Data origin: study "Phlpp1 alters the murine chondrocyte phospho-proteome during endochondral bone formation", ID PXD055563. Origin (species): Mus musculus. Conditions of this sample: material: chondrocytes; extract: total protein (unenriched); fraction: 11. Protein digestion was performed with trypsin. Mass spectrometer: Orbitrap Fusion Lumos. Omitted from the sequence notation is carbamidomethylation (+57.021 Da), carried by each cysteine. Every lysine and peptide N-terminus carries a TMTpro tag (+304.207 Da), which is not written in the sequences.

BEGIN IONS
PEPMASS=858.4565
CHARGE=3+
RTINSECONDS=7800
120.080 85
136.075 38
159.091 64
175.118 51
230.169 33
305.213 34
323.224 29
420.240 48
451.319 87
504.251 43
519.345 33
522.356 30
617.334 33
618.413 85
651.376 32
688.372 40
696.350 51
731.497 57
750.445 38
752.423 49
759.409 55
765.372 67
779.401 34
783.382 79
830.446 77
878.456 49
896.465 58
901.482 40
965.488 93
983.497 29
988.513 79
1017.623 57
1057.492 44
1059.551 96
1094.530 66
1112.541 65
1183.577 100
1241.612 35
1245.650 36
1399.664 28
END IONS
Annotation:
m/z 175.12: y1+
m/z 779.40: y6+
m/z 1057.49: y8+
m/z 1241.61: y10+
m/z 519.35: b2+
m/z 618.41: b3+
m/z 731.50: b4+
m/z 1017.62: b7+
m/z 120.08: immonium F
m/z 136.08: immonium Y
m/z 159.09: immonium W
m/z 305.21: tag ion
Best candidate: TLVLTGQWEALYDEVTQFR 90%
PTMs: only the fixed ones | Molecular formula: C112[13C]7H182N26[15N]2O35 | Calculated mass: 2572.3498 Da | Precursor error: -0.8 ppm | Share of listed intensity explained: 29% | Cleavages seen: 8 of 18 | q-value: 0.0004 | From protein: Deoxyribose-phosphate aldolase (Dera, Q91YP3) | Protein's organism: Mus musculus | Measured neutral mass: 2572.348 Da